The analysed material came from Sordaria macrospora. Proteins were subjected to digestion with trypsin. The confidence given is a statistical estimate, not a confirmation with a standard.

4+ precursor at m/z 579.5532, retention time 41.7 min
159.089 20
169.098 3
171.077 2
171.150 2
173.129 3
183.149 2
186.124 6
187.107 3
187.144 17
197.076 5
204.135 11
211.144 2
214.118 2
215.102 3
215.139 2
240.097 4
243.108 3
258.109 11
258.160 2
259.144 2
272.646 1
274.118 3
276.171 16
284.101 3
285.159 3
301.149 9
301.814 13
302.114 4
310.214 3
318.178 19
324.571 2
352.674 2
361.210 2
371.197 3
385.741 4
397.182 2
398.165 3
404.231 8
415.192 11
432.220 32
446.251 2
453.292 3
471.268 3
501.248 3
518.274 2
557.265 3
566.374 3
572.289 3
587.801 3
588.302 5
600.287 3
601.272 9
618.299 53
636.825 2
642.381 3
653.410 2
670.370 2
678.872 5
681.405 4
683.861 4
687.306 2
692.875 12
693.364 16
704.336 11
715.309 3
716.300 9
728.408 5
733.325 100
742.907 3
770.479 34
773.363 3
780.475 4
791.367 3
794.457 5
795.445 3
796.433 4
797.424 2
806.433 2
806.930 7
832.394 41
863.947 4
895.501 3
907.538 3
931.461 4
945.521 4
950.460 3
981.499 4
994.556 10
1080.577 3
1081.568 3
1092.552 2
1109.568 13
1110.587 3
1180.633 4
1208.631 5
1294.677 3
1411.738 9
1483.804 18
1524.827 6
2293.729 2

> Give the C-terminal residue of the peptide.
K = lysine.

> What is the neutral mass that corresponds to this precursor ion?
That works out to 2314.184 Da: (m/z − 1.00728) × 4.

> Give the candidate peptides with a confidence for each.
  FKQNADSLNRPIVVDWNNGK, 99%

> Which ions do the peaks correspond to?
- 204.135: y2
- 318.178: y3
- 432.220: y4
- 618.299: y5
- 733.325: y6
- 832.394: y7
- 931.461: y8
- 1411.738: y12
- 1524.827: y13
- 806.433: y14²⁺
- 863.947: y15²⁺
- 276.171: b2
- 404.231: b3
- 518.274: b4
- 704.336: b6
- 352.674: b6²⁺
- 791.367: b7
- 587.801: b10²⁺
- 692.875: b12²⁺
- 1483.804: b13
- 186.124: y2-H2O
- 187.107: y2-NH3
- 301.149: y3-NH3
- 415.192: y4-NH3
- 601.272: y5-NH3
- 715.309: y6-H2O
- 716.300: y6-NH3
- 797.424: y14-H2O²⁺
- 258.160: b2-H2O
- 259.144: b2-NH3
- 501.248: b4-NH3
- 572.289: b5-NH3
- 687.306: b6-NH3
- 773.363: b7-H2O
- 683.861: b12-H2O²⁺
- 183.149: PI-CO internal
- 211.144: PI internal
- 215.102: VD internal
- 243.108: QN internal
- 274.118: DW-CO internal
- 302.114: DW internal
- 310.214: PIV internal
- 471.268: SLNR internal
- 159.089: W immonium

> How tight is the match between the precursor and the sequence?
Calculated m/z 579.5527 implies an error of +0.8 ppm.

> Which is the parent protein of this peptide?
Uncharacterized protein (SMACR_05767, A0A8S8ZRZ6), residues 95 to 114.

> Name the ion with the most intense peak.
m/z 733.325 represents y6, namely the last 6 residues (DWNNGK), charge 1+.